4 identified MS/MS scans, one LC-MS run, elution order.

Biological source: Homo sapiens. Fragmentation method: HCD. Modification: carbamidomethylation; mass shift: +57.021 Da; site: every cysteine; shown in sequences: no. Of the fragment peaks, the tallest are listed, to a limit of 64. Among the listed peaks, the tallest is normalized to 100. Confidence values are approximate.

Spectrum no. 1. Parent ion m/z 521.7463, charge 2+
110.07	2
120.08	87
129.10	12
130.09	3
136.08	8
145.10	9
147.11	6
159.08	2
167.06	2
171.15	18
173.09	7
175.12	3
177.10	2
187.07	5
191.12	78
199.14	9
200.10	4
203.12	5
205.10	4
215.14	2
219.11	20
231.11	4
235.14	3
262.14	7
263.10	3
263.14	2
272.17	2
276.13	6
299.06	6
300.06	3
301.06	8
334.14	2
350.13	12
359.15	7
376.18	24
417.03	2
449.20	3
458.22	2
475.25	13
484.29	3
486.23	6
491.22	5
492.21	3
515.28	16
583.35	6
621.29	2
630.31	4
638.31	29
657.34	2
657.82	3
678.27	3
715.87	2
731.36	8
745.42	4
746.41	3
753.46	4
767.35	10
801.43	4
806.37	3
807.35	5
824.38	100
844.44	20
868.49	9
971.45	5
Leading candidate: AFGEYVNDK
Posterior probability: 99%
Modified residues: none
Theoretical neutral mass: 1041.4767 Da
Mass error: +1.3 ppm
Share of listed intensity explained: 71%
Species: Homo sapiens
Order not fixed by the main ion series: none
Annotation: 120.08 (immonium F) | 129.10 (y1-H2O) | 130.09 (y1-NH3) | 136.08 (immonium Y) | 147.11 (y1) | 159.08 (internal GE-CO) | 177.10 (internal FG-CO) | 187.07 (internal GE) | 191.12 (a2) | 205.10 (internal FG) | 219.11 (b2) | 235.14 (internal YV-CO) | 262.14 (y2) | 263.14 (internal YV) | 276.13 (b3) | 334.14 (internal FGE) | 350.13 (internal GEY) | 359.15 (y3-NH3) | 376.18 (y3) | 449.20 (internal GEYV) | 458.22 (y4-NH3) | 475.25 (y4) | 486.23 (y8++) | 492.21 (internal YVND) | 621.29 (y5-NH3) | 638.31 (y5) | 767.35 (y6) | 806.37 (y7-H2O) | 807.35 (y7-NH3) | 824.38 (y7) | 971.45 (y8)

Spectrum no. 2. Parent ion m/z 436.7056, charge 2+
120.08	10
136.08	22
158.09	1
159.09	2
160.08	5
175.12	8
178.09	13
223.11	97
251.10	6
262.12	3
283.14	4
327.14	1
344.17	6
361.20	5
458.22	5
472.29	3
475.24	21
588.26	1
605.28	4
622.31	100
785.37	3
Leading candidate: SYFNWR
Posterior probability: 99%
Modified residues: none
Theoretical neutral mass: 871.3977 Da
Mass error: -1.2 ppm
Share of listed intensity explained: 92%
Species: Homo sapiens
Order not fixed by the main ion series: none
Annotation: 120.08 (immonium F) | 136.08 (immonium Y) | 158.09 (y1-NH3) | 159.09 (immonium W) | 175.12 (y1) | 223.11 (a2) | 251.10 (b2) | 262.12 (internal FN) | 344.17 (y2-NH3) | 361.20 (y2) | 458.22 (y3-NH3) | 475.24 (y3) | 605.28 (y4-NH3) | 622.31 (y4) | 785.37 (y5)

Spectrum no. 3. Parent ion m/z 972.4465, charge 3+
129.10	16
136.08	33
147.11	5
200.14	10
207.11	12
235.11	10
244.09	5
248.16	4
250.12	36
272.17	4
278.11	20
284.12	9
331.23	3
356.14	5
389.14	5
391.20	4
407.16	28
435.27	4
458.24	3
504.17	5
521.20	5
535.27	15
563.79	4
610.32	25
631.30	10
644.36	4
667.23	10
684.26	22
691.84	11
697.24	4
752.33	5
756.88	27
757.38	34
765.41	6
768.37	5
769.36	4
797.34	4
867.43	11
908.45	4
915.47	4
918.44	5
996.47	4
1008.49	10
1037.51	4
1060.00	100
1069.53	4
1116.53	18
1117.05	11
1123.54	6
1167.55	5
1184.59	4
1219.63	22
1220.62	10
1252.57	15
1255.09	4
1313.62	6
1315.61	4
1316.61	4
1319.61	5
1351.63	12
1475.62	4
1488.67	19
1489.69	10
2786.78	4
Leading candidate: NYENYIPADSFIHVEDYNSPSELAK
Posterior probability: 99%
Modified residues: none
Theoretical neutral mass: 2914.3297 Da
Mass error: -4.1 ppm
Share of listed intensity explained: 62%
Species: Homo sapiens
Order not fixed by the main ion series: N1-Y2, P7-D9, S10-I12, Y17-S19, P20-E22, L23-A24
Annotation: 129.10 (y1-H2O) | 136.08 (immonium Y) | 147.11 (y1) | 200.14 (y2-H2O) | 207.11 (internal SF-CO) | 235.11 (internal SF) | 244.09 (internal EN) | 250.12 (a2) | 278.11 (b2) | 284.12 (internal PAD) | 331.23 (y3) | 389.14 (b3-H2O) | 391.20 (internal NYI) | 407.16 (b3) | 504.17 (b4-NH3) | 521.20 (b4) | 631.30 (internal PADSFI) | 644.36 (y6) | 667.23 (b5-NH3) | 684.26 (b5) | 797.34 (b6) | 918.44 (y16++) | 1008.49 (y9) | 1060.00 (y19++) | 1116.53 (y20++) | 1123.54 (y10) | 1252.57 (y11) | 1255.09 (y22++) | 1319.61 (y23++) | 1351.63 (y12) | 1488.67 (y13)

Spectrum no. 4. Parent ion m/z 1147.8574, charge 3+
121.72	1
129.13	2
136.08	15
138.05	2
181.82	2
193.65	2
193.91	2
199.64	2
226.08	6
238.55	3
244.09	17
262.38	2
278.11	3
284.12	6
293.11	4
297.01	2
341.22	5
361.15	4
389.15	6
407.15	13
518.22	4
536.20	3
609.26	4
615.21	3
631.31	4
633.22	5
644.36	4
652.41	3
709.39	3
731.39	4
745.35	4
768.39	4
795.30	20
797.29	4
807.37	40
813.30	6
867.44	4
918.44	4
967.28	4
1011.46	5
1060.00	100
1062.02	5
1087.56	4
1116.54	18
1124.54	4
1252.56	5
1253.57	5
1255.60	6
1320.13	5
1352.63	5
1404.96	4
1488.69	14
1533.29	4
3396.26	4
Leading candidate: GPSRENYENYIPADSFIHVEDYNSPSELAK
Posterior probability: 90%
Modified residues: none
Theoretical neutral mass: 3440.5797 Da
Mass error: -8.5 ppm
Share of listed intensity explained: 55%
Species: Homo sapiens
Order not fixed by the main ion series: G1-Y10, P12-D14, S15-I17, H18-V19, E20-N23, P25-K30
Annotation: 136.08 (immonium Y) | 226.08 (internal EN-H2O) | 244.09 (internal EN) | 278.11 (internal NY) | 284.12 (internal PAD) | 293.11 (internal YE) | 389.15 (internal ENY-H2O) | 407.15 (internal ENY) | 518.22 (internal PADSF) | 536.20 (internal ENYE) | 631.31 (internal PADSFI) | 644.36 (y6) | 731.39 (y7) | 918.44 (y16++) | 1060.00 (y19++) | 1116.54 (y20++) | 1252.56 (y11) | 1488.69 (y13)